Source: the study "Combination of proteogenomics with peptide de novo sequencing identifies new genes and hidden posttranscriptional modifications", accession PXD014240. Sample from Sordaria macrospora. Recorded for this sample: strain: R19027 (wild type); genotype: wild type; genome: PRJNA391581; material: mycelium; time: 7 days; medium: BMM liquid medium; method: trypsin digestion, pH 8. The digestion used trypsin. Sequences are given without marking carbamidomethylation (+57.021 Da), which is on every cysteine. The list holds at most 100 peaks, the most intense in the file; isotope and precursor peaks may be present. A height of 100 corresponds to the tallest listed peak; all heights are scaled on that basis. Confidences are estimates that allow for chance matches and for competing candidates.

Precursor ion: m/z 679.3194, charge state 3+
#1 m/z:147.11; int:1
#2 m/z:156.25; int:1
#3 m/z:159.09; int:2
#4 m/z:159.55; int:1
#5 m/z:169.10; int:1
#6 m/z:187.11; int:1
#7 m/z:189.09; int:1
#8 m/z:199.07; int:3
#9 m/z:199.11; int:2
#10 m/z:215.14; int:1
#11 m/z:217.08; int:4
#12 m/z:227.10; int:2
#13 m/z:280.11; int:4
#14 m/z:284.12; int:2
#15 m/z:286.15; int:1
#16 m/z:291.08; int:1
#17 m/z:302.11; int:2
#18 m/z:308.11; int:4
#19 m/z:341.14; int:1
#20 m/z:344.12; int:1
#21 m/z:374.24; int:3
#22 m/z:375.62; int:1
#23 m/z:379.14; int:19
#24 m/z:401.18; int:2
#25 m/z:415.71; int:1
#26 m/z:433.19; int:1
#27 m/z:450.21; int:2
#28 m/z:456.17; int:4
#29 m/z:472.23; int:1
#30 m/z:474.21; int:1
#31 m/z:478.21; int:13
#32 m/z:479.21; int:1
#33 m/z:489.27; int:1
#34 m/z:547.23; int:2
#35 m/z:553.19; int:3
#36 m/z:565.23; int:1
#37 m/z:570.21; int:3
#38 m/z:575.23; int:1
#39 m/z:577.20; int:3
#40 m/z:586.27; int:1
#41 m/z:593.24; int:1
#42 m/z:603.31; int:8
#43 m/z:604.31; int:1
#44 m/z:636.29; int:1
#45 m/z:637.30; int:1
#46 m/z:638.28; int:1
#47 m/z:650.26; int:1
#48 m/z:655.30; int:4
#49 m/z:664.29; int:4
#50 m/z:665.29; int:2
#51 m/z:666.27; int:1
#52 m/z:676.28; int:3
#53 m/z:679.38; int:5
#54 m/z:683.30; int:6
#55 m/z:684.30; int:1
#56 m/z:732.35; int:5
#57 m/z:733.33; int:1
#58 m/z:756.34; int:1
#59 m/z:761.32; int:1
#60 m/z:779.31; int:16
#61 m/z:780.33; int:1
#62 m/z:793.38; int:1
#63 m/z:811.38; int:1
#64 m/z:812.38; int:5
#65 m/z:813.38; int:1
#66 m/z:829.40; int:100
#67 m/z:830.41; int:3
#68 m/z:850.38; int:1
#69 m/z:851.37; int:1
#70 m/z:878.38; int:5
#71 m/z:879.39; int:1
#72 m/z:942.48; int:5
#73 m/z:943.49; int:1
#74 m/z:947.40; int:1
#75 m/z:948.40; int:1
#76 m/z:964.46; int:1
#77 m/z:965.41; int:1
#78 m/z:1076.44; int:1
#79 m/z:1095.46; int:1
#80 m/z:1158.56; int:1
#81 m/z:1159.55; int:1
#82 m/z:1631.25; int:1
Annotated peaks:
y1 +K 147.11
y3 +NL 374.24
y4 +D 489.27
y5 +N 603.31
y6 +E 732.35
y7 +P 829.40
y8 +I 942.48
y10 +SE 1158.56
b2 +CF 308.11
b3 +A 379.14
b4 +V 478.21
b5 +W 664.29
b6 +D 779.31
b7 +V 878.38
b8 +S 965.41
y7-H2O 811.38
y7-NH3 812.38
b6-H2O 761.32
b8-H2O 947.40
b9-H2O 1076.44
a2 280.11
a4 450.21
a5 636.29
int. VS-H2O 169.10
int. VS 187.11
int. SE-CO 189.09
int. SE-H2O 199.07
int. PE-CO 199.11
int. SE 217.08
int. PE 227.10
int. VW 286.15
int. WD 302.11
int. PEN 341.14
int. NDN 344.12
int. VWD 401.18
int. PEND 456.17
int. PENDN 570.21
int. PENDNL 683.30
Imm-W 159.09
b4 isotope 479.21
y5 isotope 604.31
a5 isotope 637.30
b5 isotope 665.29
int. PENDNL isotope 684.30
y7 isotope 830.41
b7 isotope 879.39
y8 isotope 943.49
b8-H2O isotope 948.40
Likeliest peptide: CFAVWDVSEIPENDNLK - 0.99
Precursor mass error: +0.3 ppm
Backbone bonds with an ion: 14 of 16
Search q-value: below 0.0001
Protein: Pyrroloquinoline quinone-dependent pyranose dehydrogenase beta-propeller domain-containing protein (SMACR_09305, A0A8S8ZWW0)
Protein positions: 278-294
Neutral mass: 2034.936 Da
Order taken from the database: C1-F2, N15-L16